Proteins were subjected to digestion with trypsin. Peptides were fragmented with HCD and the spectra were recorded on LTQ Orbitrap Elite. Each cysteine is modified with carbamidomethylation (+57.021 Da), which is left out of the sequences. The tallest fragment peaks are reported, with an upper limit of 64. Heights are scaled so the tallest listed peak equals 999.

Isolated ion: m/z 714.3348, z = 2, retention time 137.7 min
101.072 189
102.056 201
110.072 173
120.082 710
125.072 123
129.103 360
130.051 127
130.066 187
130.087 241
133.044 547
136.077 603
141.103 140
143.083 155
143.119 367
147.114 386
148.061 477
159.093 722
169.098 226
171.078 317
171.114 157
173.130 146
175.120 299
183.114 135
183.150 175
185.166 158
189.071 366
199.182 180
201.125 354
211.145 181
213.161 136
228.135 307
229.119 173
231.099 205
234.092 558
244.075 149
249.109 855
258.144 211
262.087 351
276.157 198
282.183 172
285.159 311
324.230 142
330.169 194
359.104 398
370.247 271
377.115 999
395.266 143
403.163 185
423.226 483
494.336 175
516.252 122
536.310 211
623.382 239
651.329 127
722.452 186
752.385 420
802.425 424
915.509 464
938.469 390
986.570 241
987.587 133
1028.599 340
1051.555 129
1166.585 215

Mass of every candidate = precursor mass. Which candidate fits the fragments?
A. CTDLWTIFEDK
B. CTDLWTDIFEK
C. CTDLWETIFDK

Option B.

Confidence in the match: confident
Fragment assignments: Imm-E 102.056, Imm-F 120.082, y1-H2O 129.103, y1-NH3 130.087, a1 133.044, y1 147.114, Imm-W 159.093, a2 234.092, b2-H2O 244.075, y2-H2O 258.144, b2 262.087, y2 276.157, internal TDL 330.169, b3-H2O 359.104, b3 377.115, internal WTD 403.163, y3 423.226, internal TDLW 516.252, y4 536.310, y6 752.385, y7 938.469, y8 1051.555, y9 1166.585
Likely co-fragmented peptide: APLLVEVQETVTE (2+, m/z 714.39): y1 148.061, b2 169.098, y2 249.109, b3 282.183, b4 395.266, b5 494.336, b6 623.382, b7 722.452